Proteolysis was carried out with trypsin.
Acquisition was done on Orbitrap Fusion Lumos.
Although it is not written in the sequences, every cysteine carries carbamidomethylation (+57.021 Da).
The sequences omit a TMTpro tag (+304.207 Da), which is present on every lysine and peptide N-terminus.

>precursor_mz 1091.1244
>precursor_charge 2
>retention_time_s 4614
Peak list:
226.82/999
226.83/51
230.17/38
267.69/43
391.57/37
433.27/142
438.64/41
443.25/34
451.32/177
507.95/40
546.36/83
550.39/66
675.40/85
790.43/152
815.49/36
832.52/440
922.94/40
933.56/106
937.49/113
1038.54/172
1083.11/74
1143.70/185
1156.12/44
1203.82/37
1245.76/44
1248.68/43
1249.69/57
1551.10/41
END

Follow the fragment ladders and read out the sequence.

For precursor m/z 1091.1244 and charge 2+: neutral mass 2180.234 Da.

The y series goes from the C-terminus, and its starting value is water plus a proton (19.018):
y1 451.32: +432.30 = K(+304.21)
y2 550.39: +99.07 = V
y 832.52: +282.13 = unidentified residues
y 933.56: +101.04 = T
y 1143.70: +210.14 = a gap that could be L/I + P
Gap between the last y ion and the whole peptide (MH+): 1037.54 = unidentified residues

b series | from N-terminus | start H+ (1.007):
b1 433.27: +432.26 = Q with the terminal +304.21
b2 546.36: +113.09 = L/I
b3 675.40: +129.04 = E
b4 790.43: +115.03 = D
b5 937.49: +147.06 = F
b6 1038.54: +101.05 = T
b8 1248.68: +210.14 = a gap that could be L/I + P

Reading, N- to C-terminus: QLEDFT[gap 210.14]T[gap 282.13]VK (unresolved stretches are given as masses). Any L could be I.

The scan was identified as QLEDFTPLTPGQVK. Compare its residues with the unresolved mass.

- PL: calculated 210.137, observed 210.14
- PGQ: calculated 282.133, observed 282.13
The peptide's calculated mass is 2180.234 Da.

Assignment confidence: secure
Assigned peaks: b1 = 433.27 | y1 = 451.32 | b2 = 546.36 | y2 = 550.39 | b3 = 675.40 | b4 = 790.43 | y5-NH3 = 815.49 | y5 = 832.52 | y6 = 933.56 | b5 = 937.49 | b6 = 1038.54 | y8 = 1143.70 | b8 = 1248.68 | b8 isotope = 1249.69